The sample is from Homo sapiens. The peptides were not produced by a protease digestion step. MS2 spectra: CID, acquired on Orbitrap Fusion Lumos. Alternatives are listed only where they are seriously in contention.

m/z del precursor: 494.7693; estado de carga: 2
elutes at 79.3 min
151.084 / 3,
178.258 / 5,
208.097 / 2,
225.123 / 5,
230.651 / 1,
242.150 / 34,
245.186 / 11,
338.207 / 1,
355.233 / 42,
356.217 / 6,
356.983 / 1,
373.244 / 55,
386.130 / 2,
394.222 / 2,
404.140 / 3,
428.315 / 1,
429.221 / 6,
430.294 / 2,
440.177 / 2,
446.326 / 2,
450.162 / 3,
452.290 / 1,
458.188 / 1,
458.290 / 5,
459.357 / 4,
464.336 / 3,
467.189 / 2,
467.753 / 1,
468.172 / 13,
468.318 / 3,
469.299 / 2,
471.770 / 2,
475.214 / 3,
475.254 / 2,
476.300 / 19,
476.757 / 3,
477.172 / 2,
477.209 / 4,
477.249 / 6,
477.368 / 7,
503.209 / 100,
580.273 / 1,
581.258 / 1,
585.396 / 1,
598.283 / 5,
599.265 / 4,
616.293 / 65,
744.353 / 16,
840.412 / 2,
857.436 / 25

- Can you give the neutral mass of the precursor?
  Mass (neutral) 987.524 Da, computed as (m/z − 1.00728) × 2.

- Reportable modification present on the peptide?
  No, none to report.

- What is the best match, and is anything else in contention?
  DSSNVLQLI, 99%

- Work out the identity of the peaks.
  internal-LQ 242.150 | y2 245.186 | y3-H2O 355.233 | y3-NH3 356.217 | y3 373.244 | b4-H2O 386.130 | b4 404.140 | y4-H2O 468.318 | y4-NH3 469.299 | a5 475.214 | b5 503.209 | y5 585.396 | b6-H2O 598.283 | b6-NH3 599.265 | b6 616.293 | b7 744.353 | b8-NH3 840.412 | b8 857.436